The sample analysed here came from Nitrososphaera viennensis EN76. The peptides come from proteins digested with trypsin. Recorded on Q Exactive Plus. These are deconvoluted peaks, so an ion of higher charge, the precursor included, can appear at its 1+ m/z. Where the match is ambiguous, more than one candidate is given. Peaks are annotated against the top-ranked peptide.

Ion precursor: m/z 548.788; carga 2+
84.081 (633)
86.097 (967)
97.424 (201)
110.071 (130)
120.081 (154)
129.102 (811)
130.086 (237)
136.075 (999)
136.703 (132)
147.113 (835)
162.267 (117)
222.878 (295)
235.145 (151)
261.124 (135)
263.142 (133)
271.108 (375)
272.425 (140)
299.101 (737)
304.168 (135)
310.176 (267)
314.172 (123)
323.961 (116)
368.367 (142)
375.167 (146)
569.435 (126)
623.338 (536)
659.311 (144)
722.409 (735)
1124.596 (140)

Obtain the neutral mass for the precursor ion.
Take the m/z, subtract 1.00728, multiply what remains by 2, and you get 1095.561 Da.

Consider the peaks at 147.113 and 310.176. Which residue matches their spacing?
The peaks are 163.063 apart, matching tyrosine (Y) with residue mass 163.063.

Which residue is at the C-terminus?
Lysine, i.e. K.

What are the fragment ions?
y1 at 147.113 | y2 at 310.176 | y5 at 623.338 | y6 at 722.409 | b3 at 375.167 | y1-H2O at 129.102 | y1-NH3 at 130.086 | PY internal at 261.124 | AEL internal at 314.172 | imm. K-NH3 at 84.081 | imm. L/I at 86.097 | imm. Y at 136.075

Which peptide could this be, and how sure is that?
#1 NPYVAELYK 98%

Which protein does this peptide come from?
Ammonia monooxygenase, subunit C (amoC6, A0A060HNS7), residues 166 to 174 (other genes whose proteins hold it: 1).

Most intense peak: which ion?
The peak at m/z 136.075 belongs to imm. Y, i.e. the immonium ion of tyrosine.